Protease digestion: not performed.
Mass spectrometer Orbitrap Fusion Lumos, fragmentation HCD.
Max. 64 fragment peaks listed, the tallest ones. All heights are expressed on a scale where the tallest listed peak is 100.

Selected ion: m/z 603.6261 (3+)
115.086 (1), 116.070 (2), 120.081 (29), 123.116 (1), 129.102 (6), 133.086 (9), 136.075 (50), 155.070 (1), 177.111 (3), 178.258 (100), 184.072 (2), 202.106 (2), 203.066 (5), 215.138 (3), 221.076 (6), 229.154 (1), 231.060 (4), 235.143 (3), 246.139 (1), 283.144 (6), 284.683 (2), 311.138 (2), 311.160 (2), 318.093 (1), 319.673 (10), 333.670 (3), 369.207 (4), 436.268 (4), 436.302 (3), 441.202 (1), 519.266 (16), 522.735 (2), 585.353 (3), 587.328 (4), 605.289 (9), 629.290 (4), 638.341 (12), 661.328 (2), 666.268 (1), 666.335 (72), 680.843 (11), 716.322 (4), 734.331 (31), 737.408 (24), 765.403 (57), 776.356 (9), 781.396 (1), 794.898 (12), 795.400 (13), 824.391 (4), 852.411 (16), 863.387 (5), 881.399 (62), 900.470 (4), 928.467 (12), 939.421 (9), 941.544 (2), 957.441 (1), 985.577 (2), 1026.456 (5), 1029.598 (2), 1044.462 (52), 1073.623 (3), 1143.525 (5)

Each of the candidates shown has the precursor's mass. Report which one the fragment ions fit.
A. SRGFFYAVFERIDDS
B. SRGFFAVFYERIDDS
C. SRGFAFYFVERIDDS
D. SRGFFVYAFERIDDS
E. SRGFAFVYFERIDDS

Answer: E

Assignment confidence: 0.99
Peak identities:
120.081: imm F
136.075: imm Y
203.066: y2-H2O
221.076: y2
231.060: int(DD)
283.144: int(YF-CO)
311.138: int(YF)
318.093: y3-H2O
333.670: b6²⁺
441.202: y7²⁺
519.266: b5
522.735: y8²⁺
605.289: y5
638.341: a6
666.335: b6
680.843: b11²⁺
716.322: y6-H2O
734.331: y6
737.408: a7
765.403: b7
794.898: b13²⁺
795.400: b13²⁺ M+1
852.411: b14²⁺
863.387: y7-H2O
881.399: y7
900.470: a8
928.467: b8
1026.456: y8-H2O
1044.462: y8
1143.525: y9